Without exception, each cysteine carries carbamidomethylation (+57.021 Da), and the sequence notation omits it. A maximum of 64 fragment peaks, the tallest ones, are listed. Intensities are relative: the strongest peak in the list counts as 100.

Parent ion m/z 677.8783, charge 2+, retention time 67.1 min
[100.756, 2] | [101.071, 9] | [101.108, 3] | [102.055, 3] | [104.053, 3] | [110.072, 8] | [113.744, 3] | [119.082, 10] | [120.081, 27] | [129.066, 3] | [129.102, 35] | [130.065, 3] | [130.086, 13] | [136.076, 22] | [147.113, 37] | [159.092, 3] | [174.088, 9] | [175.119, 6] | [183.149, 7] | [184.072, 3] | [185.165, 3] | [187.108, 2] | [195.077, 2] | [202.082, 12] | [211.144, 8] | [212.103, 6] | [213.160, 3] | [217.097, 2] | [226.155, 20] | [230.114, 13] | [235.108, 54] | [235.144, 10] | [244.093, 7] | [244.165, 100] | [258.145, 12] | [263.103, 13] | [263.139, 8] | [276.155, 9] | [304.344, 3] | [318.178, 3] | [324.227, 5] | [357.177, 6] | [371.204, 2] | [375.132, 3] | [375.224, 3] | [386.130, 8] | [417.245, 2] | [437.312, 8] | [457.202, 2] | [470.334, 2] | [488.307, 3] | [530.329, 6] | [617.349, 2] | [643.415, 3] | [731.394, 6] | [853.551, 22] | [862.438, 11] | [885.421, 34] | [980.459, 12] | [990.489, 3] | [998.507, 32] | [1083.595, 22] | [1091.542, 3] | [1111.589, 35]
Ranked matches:
1. VRDWNVDLIPK (0.98)
Backbone bonds with an ion: 5 of 10
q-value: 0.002
Observed mass: 1353.742 Da
Residues the ladder does not order: V1-D3, W4-D7
Marked peaks: y1 +K at 147.11; y2 +P at 244.17; y4 +LI at 470.33; b3 +VRD at 371.20; b7 at 885.42; b8 +L at 998.51; b9 +I at 1111.59; y1-H2O at 129.10; y1-NH3 at 130.09; y2-H2O at 226.16; a9 at 1083.60; int LIP at 324.23; imm K at 101.11; imm W at 159.09

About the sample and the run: Digestion was done with trypsin. The instrument was Q Exactive.